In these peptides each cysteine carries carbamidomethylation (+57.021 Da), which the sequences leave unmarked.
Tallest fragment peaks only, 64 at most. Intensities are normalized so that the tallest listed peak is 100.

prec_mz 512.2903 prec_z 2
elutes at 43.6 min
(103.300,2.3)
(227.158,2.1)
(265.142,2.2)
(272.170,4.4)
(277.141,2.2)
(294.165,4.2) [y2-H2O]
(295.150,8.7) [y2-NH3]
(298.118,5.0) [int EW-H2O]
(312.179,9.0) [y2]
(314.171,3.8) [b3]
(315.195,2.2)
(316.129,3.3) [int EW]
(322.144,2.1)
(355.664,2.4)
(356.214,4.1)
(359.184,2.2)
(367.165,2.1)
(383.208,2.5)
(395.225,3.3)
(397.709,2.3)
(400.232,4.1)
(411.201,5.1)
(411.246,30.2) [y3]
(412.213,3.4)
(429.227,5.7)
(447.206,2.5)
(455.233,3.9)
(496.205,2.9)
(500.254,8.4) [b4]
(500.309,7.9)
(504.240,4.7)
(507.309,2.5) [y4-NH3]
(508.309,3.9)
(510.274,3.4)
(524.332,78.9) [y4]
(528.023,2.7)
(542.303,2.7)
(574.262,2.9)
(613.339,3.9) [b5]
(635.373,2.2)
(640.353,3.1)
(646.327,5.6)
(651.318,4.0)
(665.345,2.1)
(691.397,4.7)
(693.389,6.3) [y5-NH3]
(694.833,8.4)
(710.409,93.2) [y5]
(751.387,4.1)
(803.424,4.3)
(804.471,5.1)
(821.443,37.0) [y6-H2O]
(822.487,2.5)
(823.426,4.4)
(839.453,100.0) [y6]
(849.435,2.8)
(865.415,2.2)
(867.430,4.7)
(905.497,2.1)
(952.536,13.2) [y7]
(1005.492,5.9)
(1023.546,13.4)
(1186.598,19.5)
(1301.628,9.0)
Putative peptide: ALEWLVHR (confidence 0.99)
Modifications: none | Chemical formula: C48H74N14O11 | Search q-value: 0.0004 | Measured neutral mass: 1022.566 Da

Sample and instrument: The sample comes from Adineta vaga. Experimental condition: material: whole animal soluble protein extract. The proteins underwent trypsin digestion. Which instrument? timsTOF Pro.